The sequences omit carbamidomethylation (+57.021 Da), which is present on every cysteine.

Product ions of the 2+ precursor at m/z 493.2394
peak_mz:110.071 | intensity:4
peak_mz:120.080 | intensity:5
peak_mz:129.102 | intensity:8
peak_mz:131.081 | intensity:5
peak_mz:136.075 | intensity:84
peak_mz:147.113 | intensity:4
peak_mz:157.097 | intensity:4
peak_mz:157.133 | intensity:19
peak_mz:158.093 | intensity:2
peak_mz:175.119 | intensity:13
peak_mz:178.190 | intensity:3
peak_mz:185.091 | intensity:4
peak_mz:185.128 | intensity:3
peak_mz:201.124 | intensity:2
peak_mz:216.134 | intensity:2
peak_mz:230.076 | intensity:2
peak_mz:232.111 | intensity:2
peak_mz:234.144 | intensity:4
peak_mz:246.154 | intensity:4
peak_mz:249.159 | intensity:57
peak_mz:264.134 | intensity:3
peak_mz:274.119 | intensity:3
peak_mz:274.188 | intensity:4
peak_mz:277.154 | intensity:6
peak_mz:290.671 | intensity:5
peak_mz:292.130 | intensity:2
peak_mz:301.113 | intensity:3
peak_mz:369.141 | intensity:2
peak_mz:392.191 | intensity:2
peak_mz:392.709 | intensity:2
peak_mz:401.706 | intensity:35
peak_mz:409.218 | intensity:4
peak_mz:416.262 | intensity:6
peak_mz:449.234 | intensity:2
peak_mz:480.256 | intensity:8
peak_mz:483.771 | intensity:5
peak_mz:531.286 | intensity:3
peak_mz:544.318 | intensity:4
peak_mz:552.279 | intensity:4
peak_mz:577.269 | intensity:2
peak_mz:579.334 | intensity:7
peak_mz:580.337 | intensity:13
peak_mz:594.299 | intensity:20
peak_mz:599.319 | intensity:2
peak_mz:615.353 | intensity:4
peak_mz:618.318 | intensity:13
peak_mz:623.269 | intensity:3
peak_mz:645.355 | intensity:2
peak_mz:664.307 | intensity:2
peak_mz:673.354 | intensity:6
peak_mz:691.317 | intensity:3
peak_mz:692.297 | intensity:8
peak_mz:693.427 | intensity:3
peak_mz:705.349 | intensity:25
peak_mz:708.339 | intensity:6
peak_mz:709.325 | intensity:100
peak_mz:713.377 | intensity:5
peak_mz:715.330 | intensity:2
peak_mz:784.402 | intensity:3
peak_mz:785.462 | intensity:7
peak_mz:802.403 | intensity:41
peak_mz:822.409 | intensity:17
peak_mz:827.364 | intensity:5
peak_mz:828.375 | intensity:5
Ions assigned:
m/z 175.12: y(1) +R
m/z 246.15: y(2) +A
m/z 409.22: y(3) +Y
m/z 480.26: y(4) +A
m/z 594.30: y(5) +N
m/z 709.33: y(6) +S[+27.9949]
m/z 822.41: y(7) +L
m/z 277.15: b(2) +YL
m/z 158.09: y(1)-NH3
m/z 392.19: y(3)-NH3
m/z 691.32: y(6)-H2O
m/z 692.30: y(6)-NH3
m/z 249.16: a(2)
m/z 230.08: S[+27.9949]N internal
m/z 301.11: S[+27.9949]NA internal
m/z 136.08: immonium Y
Assignment: YLS[+27.9949]NAYAR (very likely)
Modified residues: formylation on S3
Formula: C44H64N12O14
Share of listed intensity explained: 52%
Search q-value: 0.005
Protein match: Chloride intracellular channel protein 1 (CLIC1, O00299)
Location: 209-216
Species: Homo sapiens
Measured neutral mass: 984.464 Da
Residues whose order the peaks leave open: none

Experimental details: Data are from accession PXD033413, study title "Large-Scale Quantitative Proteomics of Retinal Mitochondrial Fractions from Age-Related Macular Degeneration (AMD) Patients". Species sampled: Homo sapiens. Recorded for this sample: material: retinal pigment epithelium, organelle-enriched fraction; clinical group: early AMD (Minnesota Grading System stage 2). Digestion protease: trypsin. The instrument was Orbitrap Fusion Lumos.